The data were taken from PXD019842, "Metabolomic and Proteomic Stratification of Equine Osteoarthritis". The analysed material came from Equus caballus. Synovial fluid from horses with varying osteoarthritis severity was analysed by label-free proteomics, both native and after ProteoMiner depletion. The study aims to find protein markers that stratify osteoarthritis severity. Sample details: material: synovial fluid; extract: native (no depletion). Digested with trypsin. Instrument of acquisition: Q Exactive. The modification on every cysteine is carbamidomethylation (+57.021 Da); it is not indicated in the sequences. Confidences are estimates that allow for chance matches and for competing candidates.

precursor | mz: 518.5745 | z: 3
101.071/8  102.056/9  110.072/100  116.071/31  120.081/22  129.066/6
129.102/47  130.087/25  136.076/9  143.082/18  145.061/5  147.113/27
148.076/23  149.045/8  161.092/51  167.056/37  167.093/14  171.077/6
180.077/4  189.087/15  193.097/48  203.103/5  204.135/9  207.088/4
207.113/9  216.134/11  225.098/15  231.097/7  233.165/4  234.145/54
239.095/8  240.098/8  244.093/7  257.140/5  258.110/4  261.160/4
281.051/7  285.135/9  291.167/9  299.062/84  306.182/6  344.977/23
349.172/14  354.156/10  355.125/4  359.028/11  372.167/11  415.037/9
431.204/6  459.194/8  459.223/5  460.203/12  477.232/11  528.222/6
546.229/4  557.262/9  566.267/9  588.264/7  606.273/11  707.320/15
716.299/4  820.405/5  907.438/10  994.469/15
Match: TSSFHSSLTEQDSK
Reliability: very strong
PTMs: none
Monoisotopic mass: 1552.7005 Da
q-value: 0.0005
Fragment ions:
| m/z | ion |
|---|---|
| 147.113 | y1 |
| 234.145 | y2 |
| 349.172 | y3 |
| 477.232 | y4 |
| 606.273 | y5 |
| 707.320 | y6 |
| 820.405 | y7 |
| 907.438 | y8 |
| 994.469 | y9 |
| 566.267 | y10^2+ |
| 189.087 | b2 |
| 129.102 | y1-18 |
| 130.087 | y1-17 |
| 216.134 | y2-18 |
| 459.223 | y4-18 |
| 460.203 | y4-17 |
| 588.264 | y5-18 |
| 557.262 | y10-18^2+ |
| 171.077 | b2-18 |
| 258.110 | b3-18 |
| 716.299 | b7-18 |
| 161.092 | a2 |
| 203.103 | internal TE-28 |
| 207.088 | internal HS-18 |
| 225.098 | internal HS |
| 231.097 | internal TE |
| 244.093 | internal QD |
| 257.140 | internal FH-28 |
| 285.135 | internal FH |
| 354.156 | internal SFH-18 |
| 372.167 | internal SFH |
| 101.071 | immonium Q |
| 102.056 | immonium E |
| 110.072 | immonium H |
| 120.081 | immonium F |